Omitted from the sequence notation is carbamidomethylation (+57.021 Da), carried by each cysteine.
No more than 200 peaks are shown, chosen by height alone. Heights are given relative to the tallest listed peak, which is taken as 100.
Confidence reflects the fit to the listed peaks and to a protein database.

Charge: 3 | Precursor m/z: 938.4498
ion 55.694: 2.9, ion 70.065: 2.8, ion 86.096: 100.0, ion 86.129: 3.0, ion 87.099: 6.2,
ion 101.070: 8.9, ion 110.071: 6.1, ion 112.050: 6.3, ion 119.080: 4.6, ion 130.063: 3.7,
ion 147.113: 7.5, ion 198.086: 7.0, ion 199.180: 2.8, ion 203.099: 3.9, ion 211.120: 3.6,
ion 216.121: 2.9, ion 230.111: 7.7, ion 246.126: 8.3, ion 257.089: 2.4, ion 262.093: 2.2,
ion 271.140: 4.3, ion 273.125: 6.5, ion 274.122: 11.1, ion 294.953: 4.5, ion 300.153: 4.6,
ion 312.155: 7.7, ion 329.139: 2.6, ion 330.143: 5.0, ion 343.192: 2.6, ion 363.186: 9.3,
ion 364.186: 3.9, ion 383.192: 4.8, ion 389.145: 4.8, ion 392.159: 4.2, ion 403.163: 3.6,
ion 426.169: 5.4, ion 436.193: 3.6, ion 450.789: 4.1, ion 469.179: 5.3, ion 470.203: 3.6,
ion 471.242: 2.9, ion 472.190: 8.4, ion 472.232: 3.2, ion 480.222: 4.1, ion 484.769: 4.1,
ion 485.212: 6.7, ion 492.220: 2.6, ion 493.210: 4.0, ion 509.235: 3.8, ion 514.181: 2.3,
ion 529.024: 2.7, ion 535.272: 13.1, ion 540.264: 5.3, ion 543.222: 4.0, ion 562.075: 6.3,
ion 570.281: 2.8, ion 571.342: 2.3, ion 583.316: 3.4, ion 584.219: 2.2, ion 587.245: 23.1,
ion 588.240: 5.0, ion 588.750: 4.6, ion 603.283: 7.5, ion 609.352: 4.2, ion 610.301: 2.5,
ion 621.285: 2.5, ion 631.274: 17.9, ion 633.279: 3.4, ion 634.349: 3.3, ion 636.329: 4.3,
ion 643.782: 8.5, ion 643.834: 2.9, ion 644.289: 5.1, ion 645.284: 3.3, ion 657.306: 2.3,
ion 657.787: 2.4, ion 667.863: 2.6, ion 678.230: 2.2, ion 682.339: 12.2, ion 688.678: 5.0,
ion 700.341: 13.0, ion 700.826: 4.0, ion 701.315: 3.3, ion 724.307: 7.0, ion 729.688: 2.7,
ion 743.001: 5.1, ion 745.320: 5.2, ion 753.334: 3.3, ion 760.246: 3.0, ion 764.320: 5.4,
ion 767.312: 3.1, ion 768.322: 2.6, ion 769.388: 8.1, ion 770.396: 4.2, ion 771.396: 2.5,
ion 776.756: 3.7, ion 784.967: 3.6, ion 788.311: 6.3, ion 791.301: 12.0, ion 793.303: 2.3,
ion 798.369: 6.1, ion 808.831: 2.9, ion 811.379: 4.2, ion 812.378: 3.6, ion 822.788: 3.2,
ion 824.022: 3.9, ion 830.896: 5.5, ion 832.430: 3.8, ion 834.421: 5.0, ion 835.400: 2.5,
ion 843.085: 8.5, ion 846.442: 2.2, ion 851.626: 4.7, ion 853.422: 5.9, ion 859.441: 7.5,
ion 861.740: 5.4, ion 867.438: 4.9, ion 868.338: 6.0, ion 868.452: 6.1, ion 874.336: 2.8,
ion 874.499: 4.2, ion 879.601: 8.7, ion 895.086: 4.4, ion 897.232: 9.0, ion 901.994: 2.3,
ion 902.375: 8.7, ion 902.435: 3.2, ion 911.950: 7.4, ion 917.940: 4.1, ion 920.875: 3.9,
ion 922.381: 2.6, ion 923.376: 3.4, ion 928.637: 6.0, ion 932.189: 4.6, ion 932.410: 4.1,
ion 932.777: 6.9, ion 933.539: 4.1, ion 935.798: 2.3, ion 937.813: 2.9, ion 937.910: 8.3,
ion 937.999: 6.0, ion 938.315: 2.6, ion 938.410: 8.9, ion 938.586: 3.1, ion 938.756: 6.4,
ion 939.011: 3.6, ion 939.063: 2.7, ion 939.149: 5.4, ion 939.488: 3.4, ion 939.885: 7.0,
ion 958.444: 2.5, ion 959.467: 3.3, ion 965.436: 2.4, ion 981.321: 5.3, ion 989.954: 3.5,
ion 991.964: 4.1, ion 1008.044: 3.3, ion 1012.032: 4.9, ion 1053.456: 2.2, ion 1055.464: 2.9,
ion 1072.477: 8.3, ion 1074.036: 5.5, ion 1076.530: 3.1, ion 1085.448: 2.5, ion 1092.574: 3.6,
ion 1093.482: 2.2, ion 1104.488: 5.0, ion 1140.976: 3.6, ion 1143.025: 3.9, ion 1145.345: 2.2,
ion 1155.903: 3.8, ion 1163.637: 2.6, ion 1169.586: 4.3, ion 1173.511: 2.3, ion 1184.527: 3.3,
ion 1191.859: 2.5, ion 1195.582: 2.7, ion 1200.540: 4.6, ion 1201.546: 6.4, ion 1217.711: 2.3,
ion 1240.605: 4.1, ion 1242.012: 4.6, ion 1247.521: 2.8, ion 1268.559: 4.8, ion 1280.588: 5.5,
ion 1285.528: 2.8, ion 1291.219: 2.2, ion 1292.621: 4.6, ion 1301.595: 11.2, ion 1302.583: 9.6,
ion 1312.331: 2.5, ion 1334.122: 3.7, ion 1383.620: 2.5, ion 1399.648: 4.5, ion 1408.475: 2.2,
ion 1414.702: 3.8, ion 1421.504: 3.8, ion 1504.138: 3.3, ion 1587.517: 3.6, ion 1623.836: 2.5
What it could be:
* LCEEVCPVDAILLTQNFEFTADTK (prob. 0.99)
Molecular formula: C123H193N29O42S2
Monoisotopic mass: 2812.3299 Da
Cleavages seen: 14 of 23
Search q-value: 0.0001
Source protein: (4Fe-4S)-binding protein (nuoI, I3R388)
Residues: 87-110
Measured neutral mass: 2812.328 Da
Residues whose order the peaks leave open: L1-C2, E4-V5, P7-L12, T20-A21, D22-T23
Marked peaks:
86.096: imm L/I
631.274: b5
535.272: y5
682.339: y6
791.301: b6
1301.595: y11
274.122: b2
363.186: y3
101.070: imm Q
1072.477: y9
246.126: a2
312.155: int(PVD)
147.113: y1
932.777: parent-NH3^3
1201.546: y10+i
87.099: imm L/I+i
1012.032: y18^2
1268.559: b11-H2O
389.145: int(EVC)
383.192: int(PVDA)
300.153: int(DAI)
1200.540: y10
1399.648: b12
811.379: y7
364.186: y3+i
1414.702: y12
812.378: y7+i
403.163: b3
1055.464: y9-NH3
70.065: imm P
958.444: y8
1623.836: y14-NH3

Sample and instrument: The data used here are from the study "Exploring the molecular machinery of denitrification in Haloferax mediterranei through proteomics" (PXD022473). Sample organism: Haloferax mediterranei ATCC 33500. Protease for the digest: trypsin. Precursors were fragmented using CID.